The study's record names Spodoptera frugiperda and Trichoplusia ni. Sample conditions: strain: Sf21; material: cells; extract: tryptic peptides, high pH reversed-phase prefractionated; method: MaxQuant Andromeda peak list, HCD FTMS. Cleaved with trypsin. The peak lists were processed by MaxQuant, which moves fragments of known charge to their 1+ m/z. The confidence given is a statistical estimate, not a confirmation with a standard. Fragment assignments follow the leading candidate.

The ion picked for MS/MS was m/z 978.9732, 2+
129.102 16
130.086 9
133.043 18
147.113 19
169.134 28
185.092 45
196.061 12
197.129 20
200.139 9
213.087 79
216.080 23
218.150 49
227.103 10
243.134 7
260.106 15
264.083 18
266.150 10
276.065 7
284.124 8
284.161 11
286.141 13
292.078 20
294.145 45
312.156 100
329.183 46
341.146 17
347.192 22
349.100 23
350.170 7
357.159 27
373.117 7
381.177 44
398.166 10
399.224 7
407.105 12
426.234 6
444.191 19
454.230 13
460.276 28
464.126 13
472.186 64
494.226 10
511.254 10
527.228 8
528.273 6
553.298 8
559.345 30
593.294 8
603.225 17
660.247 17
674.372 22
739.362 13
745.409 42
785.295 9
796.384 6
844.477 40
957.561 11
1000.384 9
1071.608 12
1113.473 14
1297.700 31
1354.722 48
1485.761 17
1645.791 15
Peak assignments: 129.102 y1-H2O, 130.086 y1-NH3, 133.043 C(cam) immonium, 147.113 y1, 169.134 int PV-CO, 185.092 a2, 197.129 int PV, 200.139 y2-H2O, 213.087 b2, 218.150 y2, 227.103 int PE, 243.134 int LE, 260.106 int VC[Carbamidomethyl], 264.083 int C[Carbamidomethyl]M-CO, 284.124 int GPE, 284.161 a3, 286.141 int VAD, 292.078 int C[Carbamidomethyl]M, 294.145 b3-H2O, 312.156 b3, 329.183 y3-H2O, 341.146 int PEN, 347.192 y3, 349.100 int C[Carbamidomethyl]MG, 357.159 int PVC[Carbamidomethyl], 398.166 int GPEN, 399.224 int IVAD, 444.191 a4, 454.230 int PENI, 460.276 y4, 472.186 b4, 553.298 int PENIV, 559.345 y5, 603.225 b5, 660.247 b6, 674.372 y6, 745.409 y7, 844.477 y8, 957.561 y9, 1000.384 b9, 1071.608 y10, 1113.473 b10, 1297.700 y12, 1354.722 y13, 1485.761 y14, 1645.791 y15
Best match: DPVC[Carbamidomethyl]MGPENIVADVLEAK 99%
Mods: carbamidomethylation on C4; Share of listed intensity explained: 84%; Bond coverage: 15 of 17; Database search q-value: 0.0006; Protein: Inosine-5'-monophosphate dehydrogenase (LOC118263464, A0A2H1UZU7); Location: 112-129; Species: Spodoptera frugiperda; Measured neutral mass: 1955.932 Da; Order not fixed by the main ion series: D1-P2, P7-E8